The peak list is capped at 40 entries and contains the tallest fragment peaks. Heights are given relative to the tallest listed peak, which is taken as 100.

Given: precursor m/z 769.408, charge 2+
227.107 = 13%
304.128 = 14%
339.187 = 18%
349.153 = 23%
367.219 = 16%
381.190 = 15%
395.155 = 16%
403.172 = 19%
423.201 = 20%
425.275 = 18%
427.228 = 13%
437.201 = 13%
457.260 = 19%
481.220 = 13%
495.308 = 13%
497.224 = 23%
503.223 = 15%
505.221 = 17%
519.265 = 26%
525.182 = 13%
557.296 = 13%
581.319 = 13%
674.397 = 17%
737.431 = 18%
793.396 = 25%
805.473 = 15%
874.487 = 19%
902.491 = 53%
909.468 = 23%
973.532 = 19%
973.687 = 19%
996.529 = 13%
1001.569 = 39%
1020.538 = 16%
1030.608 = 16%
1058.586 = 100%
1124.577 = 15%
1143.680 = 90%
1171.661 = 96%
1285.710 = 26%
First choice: [-17.0265]-QPLPVRGGNVGINSF 99%
Molecular formula: C69H108N20O20; Calculated mass: 1536.8049 Da; Bonds covered: 7 of 14; Protein: Fatty acid synthase (FASN, P49327); Residues: 379-393; Precursor neutral mass: 1536.801 Da; Order not shown by the fragments: Q1-V5, G7-N9, S14-F15
Assignments:
b11: 1058.59
b12: 1171.66
a12: 1143.68
b9: 902.49
b10: 1001.57
y5-H2O: 519.27
b13: 1285.71
y3-H2O: 349.15
a9: 874.49
b6: 674.40
y10: 1020.54
int PVRGGN: 581.32

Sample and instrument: The analysed material came from Homo sapiens. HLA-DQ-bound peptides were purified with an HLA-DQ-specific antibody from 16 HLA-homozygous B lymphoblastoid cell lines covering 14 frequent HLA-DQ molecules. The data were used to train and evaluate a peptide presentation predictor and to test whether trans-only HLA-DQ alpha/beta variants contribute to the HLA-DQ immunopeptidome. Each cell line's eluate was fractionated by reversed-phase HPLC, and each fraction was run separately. Conditions of this sample: run type: fraction series; strain: IHW09043; material: HLA-homozygous B lymphoblastoid cells; medium: RPMI with 15% fetal bovine serum and sodium pyruvate; extract: HLA-DQ-bound peptides (SPVL3 antibody affinity eluate); fraction: RP-HPLC fraction 23. The experiment did not involve protease digestion of the sample. MS/MS acquired on TripleTOF 5600.